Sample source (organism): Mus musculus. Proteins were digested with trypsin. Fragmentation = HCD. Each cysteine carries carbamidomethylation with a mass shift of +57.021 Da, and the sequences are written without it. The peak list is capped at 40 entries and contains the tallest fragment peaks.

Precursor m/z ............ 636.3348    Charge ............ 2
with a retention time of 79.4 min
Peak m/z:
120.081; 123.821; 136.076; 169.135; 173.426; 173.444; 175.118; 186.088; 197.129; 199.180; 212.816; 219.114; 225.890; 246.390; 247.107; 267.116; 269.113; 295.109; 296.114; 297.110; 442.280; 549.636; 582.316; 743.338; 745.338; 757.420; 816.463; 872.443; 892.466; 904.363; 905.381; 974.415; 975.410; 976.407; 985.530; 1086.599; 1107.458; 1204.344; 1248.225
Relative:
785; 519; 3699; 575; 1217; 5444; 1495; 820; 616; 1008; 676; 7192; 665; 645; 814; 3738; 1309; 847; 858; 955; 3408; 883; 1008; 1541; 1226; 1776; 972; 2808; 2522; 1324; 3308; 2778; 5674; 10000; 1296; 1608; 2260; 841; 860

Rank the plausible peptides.
1. GQTLDSIDPVAR | firm

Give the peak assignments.
m/z 175.118: y(1)
m/z 186.088: b(2)
m/z 442.280: y(4)
m/z 757.420: y(7)
m/z 872.443: y(8)
m/z 985.530: y(9)
m/z 1086.599: y(10)

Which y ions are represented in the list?
y1, y4, y7, y8, y9 and y10.

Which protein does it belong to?
Centrosomal protein of 63 kDa (Cep63, Q3UPP8), residues 580 to 591.

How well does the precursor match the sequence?
The theoretical m/z is 636.3331, which gives an error of +2.6 ppm.